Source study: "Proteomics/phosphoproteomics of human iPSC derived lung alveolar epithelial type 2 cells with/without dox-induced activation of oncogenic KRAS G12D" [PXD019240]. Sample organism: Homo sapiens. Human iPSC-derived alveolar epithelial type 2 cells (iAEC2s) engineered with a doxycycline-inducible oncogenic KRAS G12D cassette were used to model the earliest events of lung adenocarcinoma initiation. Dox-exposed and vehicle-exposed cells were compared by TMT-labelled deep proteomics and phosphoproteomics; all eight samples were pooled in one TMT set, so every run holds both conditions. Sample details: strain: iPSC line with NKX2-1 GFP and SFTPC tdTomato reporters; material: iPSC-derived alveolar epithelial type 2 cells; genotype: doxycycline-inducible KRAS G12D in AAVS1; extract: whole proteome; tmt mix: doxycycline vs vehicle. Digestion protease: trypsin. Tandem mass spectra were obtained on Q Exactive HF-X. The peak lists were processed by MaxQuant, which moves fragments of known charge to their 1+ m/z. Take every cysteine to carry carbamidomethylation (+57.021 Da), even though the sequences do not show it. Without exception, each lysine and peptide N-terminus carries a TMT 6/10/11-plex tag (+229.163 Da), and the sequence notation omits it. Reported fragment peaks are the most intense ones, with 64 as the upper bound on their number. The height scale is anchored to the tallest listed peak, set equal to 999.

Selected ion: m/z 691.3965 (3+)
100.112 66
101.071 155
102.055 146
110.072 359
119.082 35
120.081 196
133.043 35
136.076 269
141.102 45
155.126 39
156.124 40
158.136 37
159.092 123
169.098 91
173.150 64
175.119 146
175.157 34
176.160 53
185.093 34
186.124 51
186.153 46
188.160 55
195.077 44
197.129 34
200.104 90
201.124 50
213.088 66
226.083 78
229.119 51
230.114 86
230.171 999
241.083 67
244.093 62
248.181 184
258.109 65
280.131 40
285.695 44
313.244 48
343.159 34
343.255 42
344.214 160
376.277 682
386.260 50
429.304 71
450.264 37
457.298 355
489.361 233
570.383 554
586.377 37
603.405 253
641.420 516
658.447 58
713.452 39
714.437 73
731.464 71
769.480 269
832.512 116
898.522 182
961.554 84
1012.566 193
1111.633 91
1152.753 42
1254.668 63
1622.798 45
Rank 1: NLLAQENVETQNLK
ID confidence: 0.99
Modifications: only the fixed ones
Formula: C84[13C]8H156N22[15N]2O29
Error: -0.1 ppm
Share of listed intensity explained: 68%
Cleavages seen: 13 of 13
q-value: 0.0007
Protein: Afadin- and alpha-actinin-binding protein (SSX2IP, Q9Y2D8)
Location: 113-126
Protein's organism: Homo sapiens
Peak annotations: 101.071 imm. Q, 102.055 imm. E, 200.104 int(AQ), 201.124 int(VE-CO), 226.083 int(EN-H2O), 229.119 int(VE), 230.114 int(TQ), 230.171 intact tag, 244.093 int(EN), 258.109 int(QE), 344.214 b1+, 376.277 y1+, 429.304 a2+, 457.298 b2+, 489.361 y2+, 570.383 b3+, 586.377 y3-NH3+, 603.405 y3+, 641.420 b4+, 713.452 y4-H2O+, 714.437 y4-NH3+, 731.464 y4+, 769.480 b5+, 832.512 y5+, 898.522 b6+, 961.554 y6+, 1012.566 b7+, 1111.633 b8+